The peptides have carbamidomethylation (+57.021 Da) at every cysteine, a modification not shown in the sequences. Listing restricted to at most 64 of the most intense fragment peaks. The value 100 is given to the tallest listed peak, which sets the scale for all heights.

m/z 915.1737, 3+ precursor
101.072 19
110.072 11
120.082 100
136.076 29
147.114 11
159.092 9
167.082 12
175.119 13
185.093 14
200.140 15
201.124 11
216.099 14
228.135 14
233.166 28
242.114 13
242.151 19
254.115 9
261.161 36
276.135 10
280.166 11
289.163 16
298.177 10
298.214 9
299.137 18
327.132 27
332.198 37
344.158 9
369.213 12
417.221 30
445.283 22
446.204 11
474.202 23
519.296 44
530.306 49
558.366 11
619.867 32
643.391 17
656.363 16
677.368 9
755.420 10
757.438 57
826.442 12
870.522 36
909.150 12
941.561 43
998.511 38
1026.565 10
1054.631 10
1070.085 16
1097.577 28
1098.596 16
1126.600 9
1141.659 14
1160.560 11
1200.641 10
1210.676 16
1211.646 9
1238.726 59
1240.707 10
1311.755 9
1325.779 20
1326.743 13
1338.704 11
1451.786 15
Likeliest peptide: FLALLSYQFSTFSPSLALNIIQNR, probability 0.99
Calculated monoisotopic mass: 2742.4745 Da; Error: +9.0 ppm; Bond coverage: 15 of 23; Neutral mass: 2742.499 Da; Order not fixed by the main ion series: F1-L2, S6-S13
Annotation: 120.082 -> imm(F) | 1238.726 -> y11 | 757.438 -> y6 | 530.306 -> y4 | 941.561 -> y8 | 332.198 -> b3 | 870.522 -> y7 | 261.161 -> b2 | 619.867 -> y11^2 | 417.221 -> y3 | 136.076 -> imm(Y) | 233.166 -> a2 | 445.283 -> b4 | 101.072 -> imm(Q) | 242.151 -> int. IQ | 643.391 -> y5 | 289.163 -> y2 | 200.140 -> int. LN-CO | 1141.659 -> y10 | 185.093 -> int. SP | 228.135 -> int. LN | 175.119 -> y1 | 167.082 -> int. SP-H2O | 369.213 -> int. PSLA | 280.166 -> int. PSL-H2O | 201.124 -> int. LS | 558.366 -> b5 | 1054.631 -> y9 | 298.177 -> int. PSL | 276.135 -> int. QF | 298.214 -> int. LAL

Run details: The sample originates from Homo sapiens. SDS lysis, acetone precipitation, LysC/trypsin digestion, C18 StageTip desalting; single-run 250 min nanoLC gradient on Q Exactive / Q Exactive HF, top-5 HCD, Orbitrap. Sample details: material: cell line; clinical group: cervical cancer; strain: ME180. Protein cleavage by trypsin. The data were collected using HCD fragmentation.